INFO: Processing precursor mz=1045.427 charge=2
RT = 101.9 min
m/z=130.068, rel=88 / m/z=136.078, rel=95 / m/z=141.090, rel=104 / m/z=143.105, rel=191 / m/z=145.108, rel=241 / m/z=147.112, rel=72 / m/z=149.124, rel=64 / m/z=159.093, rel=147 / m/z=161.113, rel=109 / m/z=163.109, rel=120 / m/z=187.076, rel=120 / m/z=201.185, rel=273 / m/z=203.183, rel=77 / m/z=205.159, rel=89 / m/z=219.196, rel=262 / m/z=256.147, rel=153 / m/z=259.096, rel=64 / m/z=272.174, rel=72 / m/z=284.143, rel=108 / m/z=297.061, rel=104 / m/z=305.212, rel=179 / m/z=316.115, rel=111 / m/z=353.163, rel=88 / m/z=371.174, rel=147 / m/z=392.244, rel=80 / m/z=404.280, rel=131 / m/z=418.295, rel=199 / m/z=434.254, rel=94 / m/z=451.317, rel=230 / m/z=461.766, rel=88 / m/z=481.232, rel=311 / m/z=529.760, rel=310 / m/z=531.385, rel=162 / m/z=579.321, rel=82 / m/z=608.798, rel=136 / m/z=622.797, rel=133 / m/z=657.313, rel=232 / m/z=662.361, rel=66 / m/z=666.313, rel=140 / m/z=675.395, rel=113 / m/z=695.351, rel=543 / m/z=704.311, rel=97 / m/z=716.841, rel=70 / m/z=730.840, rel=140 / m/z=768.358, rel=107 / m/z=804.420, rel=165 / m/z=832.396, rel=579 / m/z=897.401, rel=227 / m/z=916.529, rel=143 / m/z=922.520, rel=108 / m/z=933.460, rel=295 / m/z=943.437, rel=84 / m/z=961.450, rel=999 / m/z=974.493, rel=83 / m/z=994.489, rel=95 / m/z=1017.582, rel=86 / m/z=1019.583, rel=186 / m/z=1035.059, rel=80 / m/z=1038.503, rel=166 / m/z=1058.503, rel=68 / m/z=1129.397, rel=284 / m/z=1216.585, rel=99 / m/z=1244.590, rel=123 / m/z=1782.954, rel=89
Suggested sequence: [iTRAQ8plex]-STSDHEPWSFGEEC[Methylthio]E (99%)
Matched intensity: 44% | Backbone bonds with an ion: 8 of 14 | Neutral mass: 2088.839 Da | Peptide ends: one end was not made by the enzyme | Residues whose order the peaks leave open: T2-D4, H5-E6, F10-G11, C14-E15
Peak labels:
m/z=130.068, rel=88, assignment=? / m/z=136.078, rel=95, assignment=? / m/z=141.090, rel=104, assignment=? / m/z=143.105, rel=191, assignment=? / m/z=145.108, rel=241, assignment=? / m/z=147.112, rel=72, assignment=? / m/z=149.124, rel=64, assignment=? / m/z=159.093, rel=147, assignment=imm(W) / m/z=161.113, rel=109, assignment=? / m/z=163.109, rel=120, assignment=? / m/z=187.076, rel=120, assignment=? / m/z=201.185, rel=273, assignment=? / m/z=203.183, rel=77, assignment=? / m/z=205.159, rel=89, assignment=? / m/z=219.196, rel=262, assignment=? / m/z=256.147, rel=153, assignment=? / m/z=259.096, rel=64, assignment=? / m/z=272.174, rel=72, assignment=? / m/z=284.143, rel=108, assignment=? / m/z=297.061, rel=104, assignment=y2 / m/z=305.212, rel=179, assignment=intact tag / m/z=316.115, rel=111, assignment=int(GEE) / m/z=353.163, rel=88, assignment=int(PWS-H2O) / m/z=371.174, rel=147, assignment=int(PWS) / m/z=392.244, rel=80, assignment=b1 / m/z=404.280, rel=131, assignment=? / m/z=418.295, rel=199, assignment=? / m/z=434.254, rel=94, assignment=? / m/z=451.317, rel=230, assignment=? / m/z=461.766, rel=88, assignment=? / m/z=481.232, rel=311, assignment=? / m/z=529.760, rel=310, assignment=b7++ / m/z=531.385, rel=162, assignment=? / m/z=579.321, rel=82, assignment=? / m/z=608.798, rel=136, assignment=? / m/z=622.797, rel=133, assignment=b8++ / m/z=657.313, rel=232, assignment=b9-H2O++ / m/z=662.361, rel=66, assignment=? / m/z=666.313, rel=140, assignment=b9++ / m/z=675.395, rel=113, assignment=? / m/z=695.351, rel=543, assignment=b4 / m/z=704.311, rel=97, assignment=? / m/z=716.841, rel=70, assignment=? / m/z=730.840, rel=140, assignment=b10-H2O++ / m/z=768.358, rel=107, assignment=b11++ / m/z=804.420, rel=165, assignment=? / m/z=832.396, rel=579, assignment=? / m/z=897.401, rel=227, assignment=b13++ / m/z=916.529, rel=143, assignment=? / m/z=922.520, rel=108, assignment=? / m/z=933.460, rel=295, assignment=a6 / m/z=943.437, rel=84, assignment=b6-H2O / m/z=961.450, rel=999, assignment=b6 / m/z=974.493, rel=83, assignment=? / m/z=994.489, rel=95, assignment=? / m/z=1017.582, rel=86, assignment=? / m/z=1019.583, rel=186, assignment=? / m/z=1035.059, rel=80, assignment=? / m/z=1038.503, rel=166, assignment=? / m/z=1058.503, rel=68, assignment=b7 / m/z=1129.397, rel=284, assignment=y9 / m/z=1216.585, rel=99, assignment=a8 / m/z=1244.590, rel=123, assignment=b8 / m/z=1782.954, rel=89, assignment=?

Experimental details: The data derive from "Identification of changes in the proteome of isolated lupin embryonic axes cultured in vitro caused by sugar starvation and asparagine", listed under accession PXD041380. Organisms in this study: Lupinus albus and Lupinus mutabilis. The study asks how sugar starvation and asparagine feeding change the proteome of lupin embryonic axes, with a focus on lipid breakdown, peroxisomes and autophagy. Embryonic axes of white lupin and Andean lupin were isolated from imbibed seeds and cultured for 96 h in the dark on Heller medium with or without 60 mM sucrose, each with or without 35 mM asparagine. Proteins were compared by multiplexed iTRAQ labelling in three independent experiments. Sample conditions: material: embryonic axes; time: 96 h in vitro culture; medium: Heller medium. Protease for the digest: trypsin. The data come from Q Exactive.